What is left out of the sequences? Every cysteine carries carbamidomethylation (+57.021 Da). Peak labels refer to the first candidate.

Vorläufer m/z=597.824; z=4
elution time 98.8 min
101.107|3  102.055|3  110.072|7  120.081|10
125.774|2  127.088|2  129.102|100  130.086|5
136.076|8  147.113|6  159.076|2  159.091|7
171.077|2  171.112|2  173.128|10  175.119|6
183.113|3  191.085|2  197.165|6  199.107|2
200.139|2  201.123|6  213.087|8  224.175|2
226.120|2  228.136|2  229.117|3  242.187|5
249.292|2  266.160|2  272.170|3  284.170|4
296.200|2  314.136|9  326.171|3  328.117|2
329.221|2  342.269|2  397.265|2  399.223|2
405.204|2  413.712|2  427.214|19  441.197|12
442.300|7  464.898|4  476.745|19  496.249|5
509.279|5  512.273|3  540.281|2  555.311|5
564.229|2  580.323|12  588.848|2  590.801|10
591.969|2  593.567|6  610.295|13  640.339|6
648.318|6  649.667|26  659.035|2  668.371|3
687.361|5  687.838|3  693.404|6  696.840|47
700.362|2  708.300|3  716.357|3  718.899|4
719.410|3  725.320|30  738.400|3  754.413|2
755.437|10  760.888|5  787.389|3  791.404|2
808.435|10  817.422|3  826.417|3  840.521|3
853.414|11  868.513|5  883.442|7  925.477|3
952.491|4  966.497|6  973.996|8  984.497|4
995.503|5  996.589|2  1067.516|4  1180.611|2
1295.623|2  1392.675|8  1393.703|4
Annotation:
y12^2	696.840
y6	725.320
y17^3	649.667
y8^2	476.745
y7^2	427.214
y5	610.295
int PDLD	441.197
y7	853.414
b7	755.437
y14-H2O^2	808.435
F immonium	120.081
int LS-CO	173.128
y10^2	590.801
int PTD	314.136
y12	1392.675
int PD	213.087
y17^2	973.996
b4	442.300
y11^2	648.318
y1	175.119
int LS	201.123
p-NH3^4	593.567
b8	868.513
y4	496.249
b2	242.187
y18^3	687.361
int PTDLK	555.311
y13^2	760.888
b13^2	718.899
y9	1067.516
y8	952.491
y12^3	464.898
int DL	229.117
int PDL	326.171
b7-NH3	738.400
y14^2	817.422
y16^2	925.477
y6-NH3	708.300
y12-H2O^2	687.838
int LS-H2O	183.113
a1	101.107
a8	840.521
int SLPT	399.223
y10	1180.611
int PT-CO	171.112
int PT	199.107
b2-H2O	224.175
b3	329.221
y11	1295.623
Peptide: KLSLPTDLKPDLDVKDNSFSR
Assignment confidence: firm, 99%
Lower-ranked matches: none found
Monoisotopic mass: 2387.2696 Da
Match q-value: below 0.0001
Protein: Syntaxin-binding protein 5 (Stxbp5, Q8K400)
Species: Mus musculus
Residues whose order the peaks leave open: K1-L2, T6-D7, S18-S20

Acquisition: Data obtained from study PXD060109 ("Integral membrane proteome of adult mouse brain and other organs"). This sample is of Mus musculus origin. Sample details: genotype: wild type; material: forebrain; extract: integral membrane fraction (carbonate-extracted); time: adult. The proteins had been digested by trypsin.